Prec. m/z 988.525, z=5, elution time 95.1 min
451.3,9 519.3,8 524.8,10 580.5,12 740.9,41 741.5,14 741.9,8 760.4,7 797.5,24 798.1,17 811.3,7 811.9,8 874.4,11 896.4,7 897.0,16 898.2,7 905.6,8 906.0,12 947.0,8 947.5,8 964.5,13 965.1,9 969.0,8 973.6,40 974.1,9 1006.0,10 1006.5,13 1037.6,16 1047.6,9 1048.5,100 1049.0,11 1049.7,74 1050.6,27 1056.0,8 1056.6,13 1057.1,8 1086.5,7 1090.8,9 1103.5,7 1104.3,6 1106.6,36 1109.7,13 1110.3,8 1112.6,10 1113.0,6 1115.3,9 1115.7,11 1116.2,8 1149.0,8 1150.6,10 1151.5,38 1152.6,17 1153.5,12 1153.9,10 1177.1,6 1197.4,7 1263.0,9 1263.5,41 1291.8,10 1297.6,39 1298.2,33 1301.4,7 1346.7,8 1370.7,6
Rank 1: [TMTpro]-DVQLNYNPTGSGAGITAFLQGQTAFAGSDSALK[TMTpro]PEEIEK[TMTpro] via the M+1 peak
Confidence in the match: 0.55
Alternative assignments: [TMTpro]-DVQLNYN[Deamidated]PTGSGAGITAFLQGQTAFAGSDSALK[TMTpro]PEEIEK[TMTpro] (confidence 0.30)
From protein: Phosphate-binding protein (KY5_3809, A0A291QBG6)
Protein positions: 82-120
Assignments for the first candidate:
451.3,9 [y(1)] 519.3,8 [b(2)] 524.8,10 [y(6) 2+] 580.5,12 [y(2)] 740.9,41 [y(7) 2+] 741.5,14 [?] 741.9,8 [?] 760.4,7 [b(4)] 797.5,24 [y(8) 2+] 798.1,17 [?] 811.3,7 [?] 811.9,8 [?] 874.4,11 [b(5)] 896.4,7 [?] 897.0,16 [?] 898.2,7 [?] 905.6,8 [y(20) 3+] 906.0,12 [?] 947.0,8 [?] 947.5,8 [?] 964.5,13 [?] 965.1,9 [?] 969.0,8 [?] 973.6,40 [?] 974.1,9 [?] 1006.0,10 [?] 1006.5,13 [?] 1037.6,16 [b(6)] 1047.6,9 [?] 1048.5,100 [y(6)] 1049.0,11 [?] 1049.7,74 [?] 1050.6,27 [?] 1056.0,8 [?] 1056.6,13 [?] 1057.1,8 [?] 1086.5,7 [?] 1090.8,9 [?] 1103.5,7 [?] 1104.3,6 [?] 1106.6,36 [y(26) 3+] 1109.7,13 [?] 1110.3,8 [?] 1112.6,10 [b(19) 2+] 1113.0,6 [?] 1115.3,9 [y(15) 2+] 1115.7,11 [?] 1116.2,8 [?] 1149.0,8 [?] 1150.6,10 [?] 1151.5,38 [b(7)] 1152.6,17 [b(7) 13C] 1153.5,12 [?] 1153.9,10 [?] 1177.1,6 [?] 1197.4,7 [?] 1263.0,9 [?] 1263.5,41 [?] 1291.8,10 [?] 1297.6,39 [?] 1298.2,33 [?] 1301.4,7 [y(33) 3+] 1346.7,8 [?] 1370.7,6 [?]

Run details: The sample originates from Streptomyces formicae. Sample conditions: material: whole-cell biomass; medium: SFM agar; time: 5 days growth. The peptides result from digestion with trypsin. Instrument: Orbitrap Eclipse; fragmentation: CID. MS2 resolution: low (0.5 m/z tolerance).